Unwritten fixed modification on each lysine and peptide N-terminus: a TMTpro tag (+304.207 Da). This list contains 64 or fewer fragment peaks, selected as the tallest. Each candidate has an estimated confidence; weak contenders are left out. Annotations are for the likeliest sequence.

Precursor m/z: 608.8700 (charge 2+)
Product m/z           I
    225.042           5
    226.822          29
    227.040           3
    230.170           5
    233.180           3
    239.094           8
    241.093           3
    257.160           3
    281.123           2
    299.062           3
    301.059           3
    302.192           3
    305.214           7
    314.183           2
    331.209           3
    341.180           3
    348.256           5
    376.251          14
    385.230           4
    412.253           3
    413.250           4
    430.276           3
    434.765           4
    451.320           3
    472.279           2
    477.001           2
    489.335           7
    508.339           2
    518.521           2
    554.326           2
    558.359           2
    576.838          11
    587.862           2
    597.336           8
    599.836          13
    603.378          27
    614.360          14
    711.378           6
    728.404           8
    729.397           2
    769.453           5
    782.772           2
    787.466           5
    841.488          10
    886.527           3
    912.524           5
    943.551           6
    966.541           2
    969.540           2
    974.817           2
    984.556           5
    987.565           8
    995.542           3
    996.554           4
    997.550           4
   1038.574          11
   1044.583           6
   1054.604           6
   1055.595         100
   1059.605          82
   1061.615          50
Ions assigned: {"257.160": "y2-17", "305.214": "intact tag", "314.183": "y3-17", "331.209": "y3", "341.180": "internal-PSVG", "348.256": "a1", "376.251": "b1", "413.250": "y4-17", "430.276": "y4", "489.335": "b2", "597.336": "y6-17", "603.378": "b3", "614.360": "y6", "711.378": "y7-17", "728.404": "y7", "769.453": "b5-18", "787.466": "b5", "841.488": "y8", "886.527": "b6", "943.551": "b7"}
First choice: ALNPSVGVR
Certainty: 99%
Molecular formula: C47[13C]7H94N14[15N]2O15; Precursor error: -0.5 ppm; Cleavages seen: 6 of 8; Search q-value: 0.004; Protein match: Molybdopterin oxidoreductase, iron-sulfur binding subunit (hmoA, Q6MML9); Position in protein: 914-922; Observed mass: 1215.725 Da; Order taken from the database: P4-S5, V8-R9

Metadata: Digested with trypsin. The instrument in this experiment was Orbitrap Fusion Lumos.